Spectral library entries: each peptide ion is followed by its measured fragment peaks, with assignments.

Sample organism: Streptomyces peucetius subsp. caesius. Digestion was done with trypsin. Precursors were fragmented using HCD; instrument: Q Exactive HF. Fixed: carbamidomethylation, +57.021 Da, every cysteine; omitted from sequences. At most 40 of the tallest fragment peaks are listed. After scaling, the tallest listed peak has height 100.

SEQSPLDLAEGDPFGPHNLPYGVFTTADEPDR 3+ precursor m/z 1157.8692
326.171 48 internal PLD
327.130 9 b3-H2O
345.141 23 b3
387.200 36 y3
413.204 14 internal SPLD
414.160 12 b4-H2O
432.173 27 b4
439.255 12 internal PLDL
510.294 11 internal PLDLA
516.242 67 y4
519.269 9
524.234 10
631.268 10 y5
650.303 9 internal PFGPHN
763.388 22
803.353 11 y7
811.383 19
904.405 12 y8
1051.464 25 y9
1115.537 54 y20++
1122.910 19
1135.521 13
1201.562 14 y22++
1207.555 19 y11
1247.667 13
1248.643 12
1266.070 9 y23++
1301.599 15 y24++
1358.121 9 y25++
1358.646 14
1415.698 9
1416.147 11
1467.676 100 y13
1520.713 16 y28++
1573.769 9
1580.762 15 y14
1694.799 14 y15
1695.780 15
2230.101 15
2231.038 18
Certainty: 99%

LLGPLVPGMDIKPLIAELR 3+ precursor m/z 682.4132
155.082 51 internal GP
175.120 12 y1
183.149 26 internal PL-CO
185.165 14
199.181 66 a2
209.128 6 y3++
211.144 30 internal PL
224.152 14
224.179 6
227.176 19 b2
240.171 16
250.156 8
268.165 82 internal LGP
284.198 8 b3
288.202 29 y2
301.497 7
310.213 8 internal PLV
322.213 12
339.240 36 internal IKP
353.254 6
355.143 9
367.236 12 internal GPLV
401.148 49 internal PGMD
452.324 9 internal IKPL
480.321 7
486.238 14
514.234 17 internal PGMDI
601.364 9 y5
642.327 14 internal PGMDIK
726.918 78 y13++
776.947 9
811.504 100 y7
939.593 32 y8
1052.683 19 y9
1059.550 7
1165.629 6
1167.695 11 y10
1355.760 11 y12
1452.831 70 y13
1455.801 7
Certainty: 99%

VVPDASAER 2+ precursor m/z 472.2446
70.066 71 immonium P
72.081 77 immonium V
84.081 16
86.097 13
101.072 9
110.072 39
120.081 15
129.102 19
136.076 27
143.118 12
166.061 15
167.082 7
171.150 58 a2
175.119 58 y1
185.092 14 internal PD-CO
192.102 7
199.144 17 b2
213.087 22 internal PD
225.721 12
237.123 100
257.140 19
265.118 12
268.108 22
285.134 40
286.147 8 y2-H2O
301.502 8
373.178 48 y7++
398.708 41
448.239 7
454.725 9
462.231 10 y4
505.255 15
533.266 44 y5
544.324 24
592.286 12
618.354 23
648.297 37 y6
659.347 53
679.319 51
745.345 31 y7
Certainty: 90%

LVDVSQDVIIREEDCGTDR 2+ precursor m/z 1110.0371
158.092 4 y1-NH3
175.119 63 y1
185.166 8 a2
187.109 5 internal VS
213.161 8 b2
277.621 4
301.505 12
328.187 19 b3
399.263 4 a4
427.257 4 b4
448.216 4 y4
543.281 4
591.222 10 y5-NH3
608.247 100 y5
723.274 9 y6
731.852 51 y12++
757.376 7 b7
852.319 6 y7
855.464 6
932.423 5
946.445 53 y16++
947.433 18
981.361 5 y8
1088.024 8
1088.540 5
1092.518 6
1101.035 12 precursor-H2O++
1101.528 21 precursor-NH3++
1120.432 8 y9-NH3
1233.532 10
1284.657 6
1346.577 6
1347.604 4
1445.668 4 y12-NH3
1496.808 8 b13
1611.825 73 b14
1775.783 6 y15-NH3
2044.938 29 b18
2064.016 4
2252.313 4
Certainty: 99%

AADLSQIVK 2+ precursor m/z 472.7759
70.066 14
72.081 27 immonium V
84.045 4 immonium Q-NH3
84.081 9 immonium K-NH3
86.097 45 immonium L/I
101.071 6 immonium Q
110.072 6
115.087 100 a2
120.081 9
129.102 13 y1-H2O
130.087 11 y1-NH3
136.076 8
141.066 4
143.082 72 b2
147.113 20 y1
159.076 4 internal AD-CO
173.129 25 internal LS-CO
175.119 14
185.165 7
187.071 4 internal AD
201.124 22 internal LS
216.098 16 internal SQ
229.119 11 internal DL
246.181 14 y2
258.109 34 b3
329.182 18 internal LSQ
359.263 7 y3
364.719 5
403.231 4
416.224 5
426.196 9
444.210 9 internal DLSQ
470.274 6
557.292 7
574.358 34 y5
601.840 4
644.384 6
687.440 13 y6
802.467 21 y7
873.500 4 y8
Certainty: 99%

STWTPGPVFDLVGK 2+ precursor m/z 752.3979
120.081 7 immonium F
129.102 12 y1-H2O
130.066 17
132.081 8
143.082 6
155.081 8 internal PG
159.077 7
159.092 100 immonium W
161.092 7 a2
169.134 12 internal PV-CO
171.077 9 b2-H2O
187.087 8
189.087 14 b2
197.128 8 internal PV
204.135 15 y2
243.111 8
260.140 9 internal TW-CO
272.173 15
288.135 17 internal TW
301.521 9
323.209 8
351.203 12 internal PGPV
357.155 22 b3-H2O
437.754 8 y8++
458.204 9 b4-H2O
459.219 8
498.274 8 internal PGPVF
514.794 11 y10++
531.318 8 y5
567.294 9
595.287 8
613.298 17 internal PGPVFD
678.383 14 y6
726.383 10
825.453 11
845.956 7
874.506 11 y8
931.531 15 y9
1024.043 9
1028.581 56 y10
Certainty: 99%